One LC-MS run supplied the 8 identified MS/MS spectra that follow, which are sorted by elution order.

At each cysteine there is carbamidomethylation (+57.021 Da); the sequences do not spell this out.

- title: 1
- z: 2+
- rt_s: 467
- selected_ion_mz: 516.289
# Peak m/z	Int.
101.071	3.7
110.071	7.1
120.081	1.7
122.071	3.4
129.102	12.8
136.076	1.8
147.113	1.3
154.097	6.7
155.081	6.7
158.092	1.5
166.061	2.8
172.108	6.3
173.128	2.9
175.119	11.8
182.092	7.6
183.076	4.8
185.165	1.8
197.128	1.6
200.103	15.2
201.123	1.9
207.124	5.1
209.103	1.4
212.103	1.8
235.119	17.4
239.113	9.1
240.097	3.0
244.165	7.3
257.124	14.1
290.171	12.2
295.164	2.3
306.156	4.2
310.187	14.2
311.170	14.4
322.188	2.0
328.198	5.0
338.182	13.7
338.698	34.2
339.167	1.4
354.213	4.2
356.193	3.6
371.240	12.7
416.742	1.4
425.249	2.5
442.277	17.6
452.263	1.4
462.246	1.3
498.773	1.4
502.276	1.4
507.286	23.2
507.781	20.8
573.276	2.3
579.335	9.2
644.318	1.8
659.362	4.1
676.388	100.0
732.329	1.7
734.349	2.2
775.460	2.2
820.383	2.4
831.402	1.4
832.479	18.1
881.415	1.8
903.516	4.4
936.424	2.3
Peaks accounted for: [(101.071, "a1"), (110.071, "Imm-H"), (158.092, "y1-NH3"), (172.108, "a2"), (175.119, "y1"), (182.092, "b2-H2O"), (183.076, "b2-NH3"), (197.128, "internal VP"), (200.103, "b2"), (207.124, "internal PH-CO"), (209.103, "internal HA"), (235.119, "internal PH"), (239.113, "b3-H2O"), (240.097, "b3-NH3"), (257.124, "b3"), (290.171, "y5++"), (306.156, "internal PHA"), (328.198, "a4"), (338.182, "b4-H2O"), (338.698, "y6++"), (339.167, "b4-NH3"), (354.213, "y3-NH3"), (356.193, "b4"), (371.240, "y3"), (416.742, "y8++"), (425.249, "y4-NH3"), (442.277, "y4"), (452.263, "y9++"), (502.276, "internal PHAPV"), (507.286, "p-H2O++"), (507.781, "p-NH3++"), (573.276, "b6-NH3"), (579.335, "y5"), (644.318, "b7-NH3"), (659.362, "y6-NH3"), (676.388, "y6"), (775.460, "y7"), (832.479, "y8"), (903.516, "y9")]
Match: QAGVPHAPVR
Conf.: 99%
Chemical formula: C45H74N16O12
Monoisotopic mass: 1030.5672 Da
Share of listed intensity explained: 80%
Residues whose order the peaks leave open: P8-V9

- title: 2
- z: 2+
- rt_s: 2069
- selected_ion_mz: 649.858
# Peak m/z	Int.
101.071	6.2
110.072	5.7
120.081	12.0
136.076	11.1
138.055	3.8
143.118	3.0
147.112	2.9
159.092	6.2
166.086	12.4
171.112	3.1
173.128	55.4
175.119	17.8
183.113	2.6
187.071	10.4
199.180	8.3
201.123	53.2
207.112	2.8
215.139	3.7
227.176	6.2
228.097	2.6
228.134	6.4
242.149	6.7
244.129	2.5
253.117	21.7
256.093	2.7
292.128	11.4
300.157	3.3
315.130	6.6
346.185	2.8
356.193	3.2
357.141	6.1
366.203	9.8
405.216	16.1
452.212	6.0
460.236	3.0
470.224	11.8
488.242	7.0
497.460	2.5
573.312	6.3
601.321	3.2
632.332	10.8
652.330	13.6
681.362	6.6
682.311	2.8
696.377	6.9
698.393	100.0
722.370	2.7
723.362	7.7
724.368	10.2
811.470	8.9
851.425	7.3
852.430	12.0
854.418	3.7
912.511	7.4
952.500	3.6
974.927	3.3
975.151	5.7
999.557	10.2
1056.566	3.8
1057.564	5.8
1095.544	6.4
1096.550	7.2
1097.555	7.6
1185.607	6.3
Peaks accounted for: [(101.071, "Imm-Q"), (175.119, "y1"), (215.139, "a2"), (300.157, "b3"), (356.193, "internal INQ"), (470.224, "b5-H2O"), (488.242, "b5"), (601.321, "b6"), (681.362, "y6-NH3"), (698.393, "y6"), (811.470, "b8"), (912.511, "y8"), (999.557, "y9"), (1056.566, "y10"), (1185.607, "y11")]
Match: IQ[+0.9840]GSTIPINQAR
Conf.: 99%
Chemical formula: C55H95N17O19
Monoisotopic mass: 1297.6990 Da
Share of listed intensity explained: 32%
Residues whose order the peaks leave open: P7-I8, N9-A11

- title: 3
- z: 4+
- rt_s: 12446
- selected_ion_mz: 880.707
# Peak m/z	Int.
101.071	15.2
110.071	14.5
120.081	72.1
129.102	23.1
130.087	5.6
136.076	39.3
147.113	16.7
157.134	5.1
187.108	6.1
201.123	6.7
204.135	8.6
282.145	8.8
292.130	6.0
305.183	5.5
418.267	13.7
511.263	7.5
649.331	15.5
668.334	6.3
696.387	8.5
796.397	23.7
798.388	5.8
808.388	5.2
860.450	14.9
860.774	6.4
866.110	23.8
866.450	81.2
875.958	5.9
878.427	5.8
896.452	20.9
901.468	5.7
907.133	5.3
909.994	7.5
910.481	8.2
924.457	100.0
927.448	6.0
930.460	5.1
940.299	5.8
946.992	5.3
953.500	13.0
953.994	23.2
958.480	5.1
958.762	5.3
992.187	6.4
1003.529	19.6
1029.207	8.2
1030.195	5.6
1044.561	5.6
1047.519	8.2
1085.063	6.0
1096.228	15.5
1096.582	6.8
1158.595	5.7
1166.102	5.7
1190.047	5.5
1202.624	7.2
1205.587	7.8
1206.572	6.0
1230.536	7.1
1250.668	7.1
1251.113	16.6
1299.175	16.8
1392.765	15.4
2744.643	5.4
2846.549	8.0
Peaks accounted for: [(101.071, "Imm-Q"), (110.071, "Imm-H"), (120.081, "Imm-F"), (129.102, "y1-H2O"), (130.087, "y1-NH3"), (136.076, "Imm-Y"), (147.113, "y1"), (187.108, "y2-NH3"), (201.123, "y4-NH3++"), (204.135, "y2"), (282.145, "internal PPS"), (305.183, "y3"), (418.267, "y4"), (511.263, "b8++"), (649.331, "b5"), (696.387, "y14++"), (796.397, "b6"), (866.110, "y25+++"), (878.427, "b15-NH3++"), (901.468, "y18-NH3++"), (909.994, "y18++"), (924.457, "b7"), (953.500, "y19++"), (953.994, "y19++ isotope"), (1044.561, "y11"), (1205.587, "b10")]
Match: ERSIYFQPPSFYVSAQDLPHIENGGVAVLTGK
Conf.: 90%
Chemical formula: C161H243N41O48
Monoisotopic mass: 3518.7834 Da
Share of listed intensity explained: 56%
Residues whose order the peaks leave open: E1-Y5, P9-S10, F11-V13, A15-L18, P19-I21, E22-V28

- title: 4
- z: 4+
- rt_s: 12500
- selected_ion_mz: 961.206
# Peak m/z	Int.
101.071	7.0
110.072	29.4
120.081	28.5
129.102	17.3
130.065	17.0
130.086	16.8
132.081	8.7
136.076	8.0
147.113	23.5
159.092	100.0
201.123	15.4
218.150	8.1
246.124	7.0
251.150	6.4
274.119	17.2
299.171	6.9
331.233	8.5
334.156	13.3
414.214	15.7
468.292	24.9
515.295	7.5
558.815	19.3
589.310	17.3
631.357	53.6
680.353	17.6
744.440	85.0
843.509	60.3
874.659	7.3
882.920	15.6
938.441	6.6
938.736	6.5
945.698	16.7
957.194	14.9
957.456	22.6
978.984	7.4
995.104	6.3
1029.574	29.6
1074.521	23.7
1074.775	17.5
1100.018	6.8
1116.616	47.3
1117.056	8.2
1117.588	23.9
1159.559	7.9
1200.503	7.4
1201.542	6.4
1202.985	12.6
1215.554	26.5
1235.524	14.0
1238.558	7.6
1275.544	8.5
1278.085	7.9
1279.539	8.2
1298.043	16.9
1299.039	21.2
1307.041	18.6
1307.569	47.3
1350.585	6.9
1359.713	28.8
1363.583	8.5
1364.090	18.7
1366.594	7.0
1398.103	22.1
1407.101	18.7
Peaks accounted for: [(110.072, "Imm-H"), (120.081, "Imm-F"), (129.102, "y1-H2O"), (130.086, "y1-NH3"), (136.076, "Imm-Y"), (147.113, "y1"), (159.092, "Imm-W"), (201.123, "b2"), (218.150, "y2"), (246.124, "internal SW-CO"), (251.150, "internal HL"), (274.119, "internal SW"), (331.233, "y3"), (414.214, "internal LYH"), (468.292, "y4"), (515.295, "y8++"), (558.815, "y9++"), (631.357, "y5"), (744.440, "y6"), (843.509, "y7"), (938.441, "y25+++"), (1029.574, "y8"), (1116.616, "y9"), (1215.554, "b11"), (1298.043, "b24-H2O++"), (1307.041, "b24++"), (1363.583, "b25++"), (1364.090, "b25++ isotope"), (1398.103, "b26-H2O++"), (1407.101, "b26++")]
Match: LSDEDIRAEADTFM[+15.9949]FEGHDTTASGLSWVLYHLAK
Conf.: 90%
Chemical formula: C170H253N43O57S
Monoisotopic mass: 3840.7941 Da
Share of listed intensity explained: 63%
Residues whose order the peaks leave open: L1-S2, D3-E9, A10-D11, T12-G24

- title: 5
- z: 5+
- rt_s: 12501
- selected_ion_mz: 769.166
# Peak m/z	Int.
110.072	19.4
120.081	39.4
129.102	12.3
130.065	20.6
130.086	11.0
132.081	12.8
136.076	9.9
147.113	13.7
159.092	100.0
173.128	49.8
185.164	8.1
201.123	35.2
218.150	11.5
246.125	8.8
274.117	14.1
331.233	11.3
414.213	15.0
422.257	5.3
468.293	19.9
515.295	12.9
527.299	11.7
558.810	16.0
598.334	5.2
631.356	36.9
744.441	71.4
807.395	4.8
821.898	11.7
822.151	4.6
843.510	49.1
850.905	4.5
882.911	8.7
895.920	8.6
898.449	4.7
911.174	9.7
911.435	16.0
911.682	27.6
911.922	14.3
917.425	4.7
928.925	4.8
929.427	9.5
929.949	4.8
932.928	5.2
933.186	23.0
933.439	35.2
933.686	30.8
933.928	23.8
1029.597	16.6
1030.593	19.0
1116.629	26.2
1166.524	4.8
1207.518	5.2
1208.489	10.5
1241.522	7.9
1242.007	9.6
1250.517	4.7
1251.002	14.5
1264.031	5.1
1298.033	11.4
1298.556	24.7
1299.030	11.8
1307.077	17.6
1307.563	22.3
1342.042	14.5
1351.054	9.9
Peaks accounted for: [(110.072, "Imm-H"), (120.081, "Imm-F"), (129.102, "y1-H2O"), (130.086, "y1-NH3"), (136.076, "Imm-Y"), (147.113, "y1"), (159.092, "Imm-W"), (173.128, "a2"), (201.123, "b2"), (218.150, "y2"), (246.125, "internal SW-CO"), (274.117, "internal SW"), (331.233, "y3"), (414.213, "internal LYH"), (422.257, "y7++"), (468.293, "y4"), (515.295, "y8++"), (527.299, "internal LYHL"), (558.810, "y9++"), (631.356, "y5"), (744.441, "y6"), (843.510, "y7"), (1029.597, "y8"), (1030.593, "y8 isotope"), (1116.629, "y9"), (1298.556, "b24-NH3++")]
Match: LSDEDIRAEADTFM[+15.9949]FEGHDTTASGLSWVLYHLAK
Conf.: 90%
Chemical formula: C170H253N43O57S
Monoisotopic mass: 3840.7941 Da
Share of listed intensity explained: 59%
Residues whose order the peaks leave open: L1-S2, D3-L25

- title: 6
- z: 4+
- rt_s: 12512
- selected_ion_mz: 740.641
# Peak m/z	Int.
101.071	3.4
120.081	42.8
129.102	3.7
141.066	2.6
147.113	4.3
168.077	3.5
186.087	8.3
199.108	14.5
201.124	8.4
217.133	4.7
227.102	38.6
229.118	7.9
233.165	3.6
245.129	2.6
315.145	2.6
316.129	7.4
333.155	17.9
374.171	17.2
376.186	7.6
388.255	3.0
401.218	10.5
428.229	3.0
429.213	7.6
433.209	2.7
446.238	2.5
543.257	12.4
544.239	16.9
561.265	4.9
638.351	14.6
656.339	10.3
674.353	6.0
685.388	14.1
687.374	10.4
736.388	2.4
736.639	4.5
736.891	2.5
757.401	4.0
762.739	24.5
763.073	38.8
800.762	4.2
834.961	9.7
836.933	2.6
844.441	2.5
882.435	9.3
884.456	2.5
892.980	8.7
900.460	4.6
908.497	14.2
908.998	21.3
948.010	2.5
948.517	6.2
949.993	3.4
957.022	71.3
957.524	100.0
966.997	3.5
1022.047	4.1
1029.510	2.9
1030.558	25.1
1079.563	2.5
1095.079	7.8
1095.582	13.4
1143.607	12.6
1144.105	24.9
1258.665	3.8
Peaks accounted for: [(101.071, "a1"), (120.081, "Imm-F"), (129.102, "y1-H2O"), (147.113, "y1"), (168.077, "b2-H2O"), (186.087, "b2"), (199.108, "internal PE-CO"), (201.124, "internal ID-CO"), (217.133, "internal FP-CO"), (227.102, "internal PE"), (229.118, "internal ID"), (245.129, "internal FP"), (315.145, "b3-H2O"), (316.129, "b3-NH3"), (333.155, "b3"), (374.171, "internal PEF"), (376.186, "internal FID"), (388.255, "y3"), (428.229, "b4-H2O"), (429.213, "b4-NH3"), (433.209, "internal GFID"), (446.238, "b4"), (543.257, "b5-H2O"), (544.239, "b5-NH3"), (561.265, "b5"), (638.351, "y16+++"), (656.339, "b6-H2O"), (674.353, "b6"), (685.388, "y11++"), (687.374, "y17+++"), (736.388, "p-NH3++++"), (736.639, "p-NH3++++ isotope"), (736.891, "p-NH3++++ 2nd isotope"), (762.739, "y19+++"), (763.073, "y19+++ isotope"), (834.961, "y14++"), (882.435, "b8-H2O"), (908.497, "y15++"), (908.998, "y15++ isotope"), (948.010, "y16-H2O++"), (948.517, "y16-NH3++"), (957.022, "y16++"), (957.524, "y16++ isotope"), (1022.047, "y17-NH3++"), (1029.510, "b9-H2O"), (1030.558, "y17++"), (1095.079, "y18++"), (1095.582, "y18++ isotope"), (1143.607, "y19++"), (1144.105, "y19++ isotope")]
Match: QGFIDLPEFPFGLEPRVATRWDIQK
Conf.: 99%
Chemical formula: C139H207N35O37
Monoisotopic mass: 2958.5392 Da
Share of listed intensity explained: 92%
Residues whose order the peaks leave open: Q1-G2, G12-E14, P15-D22, I23-Q24

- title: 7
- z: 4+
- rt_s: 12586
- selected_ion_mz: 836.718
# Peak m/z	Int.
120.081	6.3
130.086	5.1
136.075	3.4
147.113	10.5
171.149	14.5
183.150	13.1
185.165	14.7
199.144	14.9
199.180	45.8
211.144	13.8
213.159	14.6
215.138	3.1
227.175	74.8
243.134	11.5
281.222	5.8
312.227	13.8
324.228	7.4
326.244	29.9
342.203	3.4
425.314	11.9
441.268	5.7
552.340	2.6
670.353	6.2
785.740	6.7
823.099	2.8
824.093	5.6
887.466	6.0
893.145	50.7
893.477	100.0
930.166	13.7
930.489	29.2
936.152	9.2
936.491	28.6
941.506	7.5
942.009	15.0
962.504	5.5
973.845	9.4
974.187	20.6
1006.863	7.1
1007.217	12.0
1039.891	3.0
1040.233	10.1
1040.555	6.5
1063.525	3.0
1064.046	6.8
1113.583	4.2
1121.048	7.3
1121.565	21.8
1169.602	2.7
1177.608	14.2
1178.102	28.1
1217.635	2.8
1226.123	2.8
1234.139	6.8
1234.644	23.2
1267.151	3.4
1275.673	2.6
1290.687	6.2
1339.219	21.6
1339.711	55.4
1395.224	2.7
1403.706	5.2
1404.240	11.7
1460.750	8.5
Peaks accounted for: [(130.086, "y1-NH3"), (136.075, "Imm-Y"), (147.113, "y1"), (199.180, "a2"), (227.175, "b2"), (312.227, "internal LVV"), (324.228, "internal PLL"), (326.244, "b3"), (342.203, "internal VIE"), (425.314, "b4"), (441.268, "internal VVIE"), (552.340, "internal PLLID"), (823.099, "y21+++"), (893.145, "y23+++"), (893.477, "y23+++ isotope"), (936.152, "y24+++"), (936.491, "y24+++ isotope"), (941.506, "y16++"), (942.009, "y16++ isotope"), (973.845, "y25+++"), (974.187, "y25+++ isotope"), (1006.863, "y26+++"), (1039.891, "y27+++"), (1040.233, "y27+++ isotope"), (1121.048, "y19++"), (1177.608, "y20++"), (1178.102, "y20++ isotope"), (1234.139, "y21++"), (1290.687, "y22++"), (1339.219, "y23++"), (1339.711, "y23++ isotope"), (1395.224, "y24-NH3++")]
Match: ILVVIEPLLIDEDYYARVEGREIISNLAK
Conf.: 90%
Chemical formula: C153H251N37O46
Monoisotopic mass: 3342.8439 Da
Share of listed intensity explained: 67%
Residues whose order the peaks leave open: D11-D13, Y14-A28

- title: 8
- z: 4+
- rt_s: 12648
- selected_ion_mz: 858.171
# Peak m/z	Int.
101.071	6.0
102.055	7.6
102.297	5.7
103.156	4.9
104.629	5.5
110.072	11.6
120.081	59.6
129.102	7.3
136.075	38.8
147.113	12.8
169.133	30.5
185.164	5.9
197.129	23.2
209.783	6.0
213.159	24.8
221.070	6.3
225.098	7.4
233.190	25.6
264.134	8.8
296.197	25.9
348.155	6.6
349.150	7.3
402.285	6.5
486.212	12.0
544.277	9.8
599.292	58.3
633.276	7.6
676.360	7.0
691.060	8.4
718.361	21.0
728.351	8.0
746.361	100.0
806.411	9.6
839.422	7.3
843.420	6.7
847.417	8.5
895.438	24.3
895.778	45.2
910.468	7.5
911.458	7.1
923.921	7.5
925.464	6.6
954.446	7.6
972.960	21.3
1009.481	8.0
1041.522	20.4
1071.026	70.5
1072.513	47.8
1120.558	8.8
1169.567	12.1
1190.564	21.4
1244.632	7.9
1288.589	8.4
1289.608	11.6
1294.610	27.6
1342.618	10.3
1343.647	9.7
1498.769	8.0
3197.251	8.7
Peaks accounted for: [(101.071, "Imm-Q"), (102.055, "Imm-E"), (110.072, "Imm-H"), (120.081, "Imm-F"), (129.102, "y1-H2O"), (136.075, "Imm-Y"), (147.113, "y1"), (169.133, "internal VP-CO"), (197.129, "internal VP"), (225.098, "b2"), (296.197, "internal VPV"), (348.155, "internal PSY"), (349.150, "internal SGGF"), (402.285, "y3"), (486.212, "b5"), (544.277, "internal PPSYV"), (599.292, "b6"), (728.351, "b7-H2O"), (746.361, "b7"), (843.420, "b8"), (895.438, "y23+++"), (895.778, "y23+++ isotope"), (910.468, "y7"), (972.960, "y16++"), (1009.481, "b10-H2O"), (1041.522, "y8"), (1071.026, "y18++"), (1120.558, "y19++"), (1169.567, "y9"), (1190.564, "b11"), (1289.608, "b12")]
Match: HSGGFIFPPSYVPVVMSELTDQMTFMERVK
Conf.: 90%
Chemical formula: C156H237N37O44S3
Monoisotopic mass: 3428.6607 Da
Share of listed intensity explained: 69%
Residues whose order the peaks leave open: H1-S2, G3-F5, P9-Y11, P13-V14, V15-D21, T24-E27, R28-V29

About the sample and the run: Source organism: Homo sapiens. Sample details: method: Q Exactive, LC-MS/MS. Proteolytic enzyme: trypsin. Fragmentation | HCD.